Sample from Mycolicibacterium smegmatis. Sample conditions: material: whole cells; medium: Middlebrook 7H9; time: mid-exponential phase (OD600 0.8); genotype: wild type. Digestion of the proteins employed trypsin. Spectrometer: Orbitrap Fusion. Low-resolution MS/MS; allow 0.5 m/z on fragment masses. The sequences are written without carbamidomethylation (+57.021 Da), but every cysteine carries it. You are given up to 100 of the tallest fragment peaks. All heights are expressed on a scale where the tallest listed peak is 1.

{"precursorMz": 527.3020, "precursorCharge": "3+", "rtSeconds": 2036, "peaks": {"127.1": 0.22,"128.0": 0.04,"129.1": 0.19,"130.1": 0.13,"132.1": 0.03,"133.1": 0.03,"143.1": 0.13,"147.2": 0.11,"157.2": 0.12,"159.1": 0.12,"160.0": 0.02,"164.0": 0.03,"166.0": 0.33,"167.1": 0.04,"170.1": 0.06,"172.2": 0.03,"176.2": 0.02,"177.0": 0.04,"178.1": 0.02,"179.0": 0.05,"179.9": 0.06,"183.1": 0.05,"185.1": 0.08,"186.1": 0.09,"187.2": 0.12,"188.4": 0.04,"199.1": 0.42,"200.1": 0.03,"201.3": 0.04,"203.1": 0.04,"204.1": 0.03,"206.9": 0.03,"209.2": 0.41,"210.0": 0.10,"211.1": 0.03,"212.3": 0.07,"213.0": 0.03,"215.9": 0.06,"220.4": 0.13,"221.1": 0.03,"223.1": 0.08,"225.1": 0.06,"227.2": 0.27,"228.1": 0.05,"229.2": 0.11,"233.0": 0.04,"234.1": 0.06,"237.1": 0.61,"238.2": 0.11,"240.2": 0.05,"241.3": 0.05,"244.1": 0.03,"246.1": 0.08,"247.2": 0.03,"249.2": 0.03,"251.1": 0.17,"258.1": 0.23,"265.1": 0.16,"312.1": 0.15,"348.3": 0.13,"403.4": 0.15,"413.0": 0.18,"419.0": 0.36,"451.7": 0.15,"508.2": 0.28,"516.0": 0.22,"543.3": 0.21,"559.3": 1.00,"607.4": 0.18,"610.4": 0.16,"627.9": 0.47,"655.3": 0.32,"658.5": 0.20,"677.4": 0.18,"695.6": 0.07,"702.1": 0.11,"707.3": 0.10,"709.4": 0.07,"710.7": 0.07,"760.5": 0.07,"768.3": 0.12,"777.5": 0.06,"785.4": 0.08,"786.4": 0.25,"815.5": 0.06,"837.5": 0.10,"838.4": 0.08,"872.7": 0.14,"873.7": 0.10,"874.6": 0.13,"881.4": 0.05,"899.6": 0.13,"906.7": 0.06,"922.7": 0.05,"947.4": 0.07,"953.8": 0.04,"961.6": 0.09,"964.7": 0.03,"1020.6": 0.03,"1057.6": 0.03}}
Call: LIVHSSVADEVVRR
Confidence: firm, 99%
Not ruled out: none close
Chemical formula: C68H118N22O21
Precursor mass error: -0.0 ppm
Bond coverage: 7 of 13
Protein match: aldehyde dehydrogenase (NAD(+)) (pcd, I7G4T8)
Protein's organism: Mycolicibacterium smegmatis
Residues the ladder does not order: S6-D9
Ions assigned:
y10^2 559.3
y11^2 627.9
a2 199.1
b2-18 209.2
y11^3 419.0
y2^2 166.0
b2 227.2
y9^2 516.0
y5 658.5
y12^2 677.4
y4^2 265.1
y1-18 157.2